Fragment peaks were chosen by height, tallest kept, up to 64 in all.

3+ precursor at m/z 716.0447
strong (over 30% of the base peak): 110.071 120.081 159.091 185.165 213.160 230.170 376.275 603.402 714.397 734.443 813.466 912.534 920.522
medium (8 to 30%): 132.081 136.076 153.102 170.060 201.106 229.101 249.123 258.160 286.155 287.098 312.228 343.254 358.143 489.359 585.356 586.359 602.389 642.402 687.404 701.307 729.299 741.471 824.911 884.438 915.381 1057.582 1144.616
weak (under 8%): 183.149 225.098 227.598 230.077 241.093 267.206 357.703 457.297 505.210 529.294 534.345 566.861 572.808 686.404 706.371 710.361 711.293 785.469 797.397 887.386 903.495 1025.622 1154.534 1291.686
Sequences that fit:
#1 VLVWPMEFSHWMNIK(+229.16) (confidence 99%)
Mods: a TMT 6/10/11-plex tag on K15 | Chemical formula: C100[13C]4H153N22[15N]O22S2 | Bonds covered: 11 of 14 | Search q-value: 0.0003
Ions assigned: 110.071 is imm(H), 120.081 is imm(F), 159.091 is imm(W), 185.165 is a2, 201.106 is int. PM-CO, 213.160 is b2, 225.098 is int. SH, 229.101 is int. PM, 230.170 is intact tag, 258.160 is int. VW-CO, 286.155 is int. VW, 312.228 is b3, 358.143 is int. PME, 376.275 is y1, 489.359 is y2, 505.210 is int. PMEF, 529.294 is y6^2, 572.808 is y7^2, 603.402 is y3, 710.361 is parent-NH3^3, 729.299 is int. PMEFSH, 734.443 is y4, 824.911 is y11^2, 903.495 is y5-NH3, 920.522 is y5, 1057.582 is y6, 1144.616 is y7, 1291.686 is y8

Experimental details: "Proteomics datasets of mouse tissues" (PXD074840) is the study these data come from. Sampled organism(s): Mus musculus. Tissue-resolved proteome and N-glycoproteome atlas of adult male and female C57BL/6N mice across many tissues. Each tissue was analysed as a TMT 11-plex set of five males and five females plus a pooled reference. The sample: strain: C57BL/6N; sex: male and female mixed in TMT set. Cleavage enzyme: trypsin. Acquisition: HCD on Orbitrap Exploris 240.